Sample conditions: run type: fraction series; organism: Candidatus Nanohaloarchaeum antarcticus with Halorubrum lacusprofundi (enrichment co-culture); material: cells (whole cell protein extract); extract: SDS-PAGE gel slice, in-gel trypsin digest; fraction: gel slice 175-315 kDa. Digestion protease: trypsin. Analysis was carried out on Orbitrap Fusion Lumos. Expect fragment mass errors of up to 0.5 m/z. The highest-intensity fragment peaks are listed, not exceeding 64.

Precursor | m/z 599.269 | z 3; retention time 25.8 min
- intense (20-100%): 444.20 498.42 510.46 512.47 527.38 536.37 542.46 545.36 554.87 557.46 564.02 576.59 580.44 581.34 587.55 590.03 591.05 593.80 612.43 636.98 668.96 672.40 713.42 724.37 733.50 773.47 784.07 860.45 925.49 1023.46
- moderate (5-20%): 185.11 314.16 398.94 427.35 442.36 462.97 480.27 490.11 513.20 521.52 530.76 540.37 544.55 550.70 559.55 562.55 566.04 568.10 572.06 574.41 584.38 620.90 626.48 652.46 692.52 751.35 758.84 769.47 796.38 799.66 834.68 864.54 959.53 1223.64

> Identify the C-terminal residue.
R, arginine.

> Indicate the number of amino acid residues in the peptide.
Peptide length = 16 residues.

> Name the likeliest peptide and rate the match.
GATTELAEYM[Oxidation]SQHADR
Confidence in the match: 99%

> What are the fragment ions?
b5-18 442.36, y4-18 480.27, y4 498.42, y8^2 512.47, b10^2 542.46, y15^3 580.44, y10^2 612.43, y5 or b7-18 626.48, y11^2 668.96, y6 713.42, y12^2 733.50, b8 773.47, y13^2 784.07, y14^2 834.68, y7 860.45, y8 1023.46, y10 1223.64

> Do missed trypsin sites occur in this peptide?
No, none.